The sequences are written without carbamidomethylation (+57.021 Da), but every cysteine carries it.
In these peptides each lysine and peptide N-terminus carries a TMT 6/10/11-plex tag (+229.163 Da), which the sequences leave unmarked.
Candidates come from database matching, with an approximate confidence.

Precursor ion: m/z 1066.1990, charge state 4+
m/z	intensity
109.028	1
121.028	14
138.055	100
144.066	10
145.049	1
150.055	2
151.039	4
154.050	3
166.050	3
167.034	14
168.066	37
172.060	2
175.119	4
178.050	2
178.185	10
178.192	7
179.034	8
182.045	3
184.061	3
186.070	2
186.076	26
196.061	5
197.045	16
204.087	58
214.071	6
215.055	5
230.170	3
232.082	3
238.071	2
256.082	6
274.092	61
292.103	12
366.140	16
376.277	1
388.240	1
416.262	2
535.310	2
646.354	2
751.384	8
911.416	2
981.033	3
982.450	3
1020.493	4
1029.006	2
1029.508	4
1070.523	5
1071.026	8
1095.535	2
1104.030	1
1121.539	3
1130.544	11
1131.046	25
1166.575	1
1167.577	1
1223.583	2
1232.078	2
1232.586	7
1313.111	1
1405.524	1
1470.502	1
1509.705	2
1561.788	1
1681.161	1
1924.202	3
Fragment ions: [(175.12, "y1"), (416.26, "y3"), (646.35, "y5"), (388.24, "b2"), (535.31, "b3"), (751.38, "b5"), (911.42, "b6"), (982.45, "b7"), (1095.54, "b8"), (1166.58, "b9"), (138.06, "ox HexNAc fragment"), (144.07, "ox HexNAc fragment"), (168.07, "ox HexNAc-2H2O"), (186.08, "ox HexNAc-H2O"), (204.09, "ox HexNAc"), (274.09, "ox NeuAc-H2O"), (292.10, "ox NeuAc"), (366.14, "ox HexHexNAc"), (1029.01, "Y0 2+"), (1130.54, "Y1 2+"), (1232.08, "Y2 2+"), (1313.11, "Y3 2+"), (230.17, "cleaved tag"), (1029.51, "Y0 2+ isotope"), (1131.05, "Y1 2+ isotope"), (1167.58, "b9 isotope")]
Assignment: GTFTDCALAN[+2204.7724]MTEQIR (confidence 90%)
Modifications: an N-glycan of composition HexNAc4Hex5NeuAc2 on N10 | Monoisotopic mass: 4260.7645 Da | Bonds covered: 10 of 15 | Source protein: Collagen alpha-2(VI) chain (COL6A2, P12110) | Protein positions: 131-146 | Protein's organism: Homo sapiens | Precursor neutral mass: 4260.767 Da | Order not shown by the fragments: G1-T2, T4-D5, N10-M11, T12-E13, Q14-I15

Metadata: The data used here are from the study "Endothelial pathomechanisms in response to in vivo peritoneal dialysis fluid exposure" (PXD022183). Sample: Homo sapiens. Digestion: trypsin. Instrument: Q Exactive (fragmentation by HCD).